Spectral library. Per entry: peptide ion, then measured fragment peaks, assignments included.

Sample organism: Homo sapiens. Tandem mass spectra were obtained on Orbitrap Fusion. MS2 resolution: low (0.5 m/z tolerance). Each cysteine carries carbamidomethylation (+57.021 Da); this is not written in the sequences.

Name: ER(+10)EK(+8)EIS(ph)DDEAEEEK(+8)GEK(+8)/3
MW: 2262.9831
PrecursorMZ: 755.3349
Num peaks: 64
185.1 6
341.1 12 y3
402.3 6 b6^2+
468.2 7 y8^2+
477.4 9 y4
494.1 14 b8-H3PO4^2+
523.8 6
524.7 6
528.9 5
533.0 6
542.9 9
551.8 20 b9-H3PO4^2+
561.3 7 b4
593.3 6
598.4 5
602.5 6
606.2 6 y5
607.4 9
608.3 5
615.9 20
619.5 6
625.5 61
626.5 11
640.7 6
642.9 7
645.0 7
651.5 5
661.8 6
672.2 5 b5-H2O
680.0 9
684.1 9
690.3 10 b5
707.3 6
710.7 13
711.6 7
716.6 30 b12-H3PO4^2+
717.3 14 y6-H2O
722.7 100 precursor-H3PO4^3+
723.4 52
724.3 9
735.3 12 y6
736.2 6 y6 13C
737.5 6
739.2 8
747.1 6
781.0 6 b13-H3PO4^2+
826.4 13
845.5 11 b14-H3PO4^2+
846.4 9
864.4 18 y7
865.4 8 y7 13C
868.6 6
913.5 7 b15-H3PO4^2+
914.7 7
935.4 17 y8
936.4 10 y8 13C
941.9 8 b16-H3PO4^2+
949.6 11
950.4 7
987.4 7 b8-H3PO4
1006.8 5
1064.4 9 y9
1102.4 6 b9-H3PO4
1180.4 5
Assignment confidence: 0.99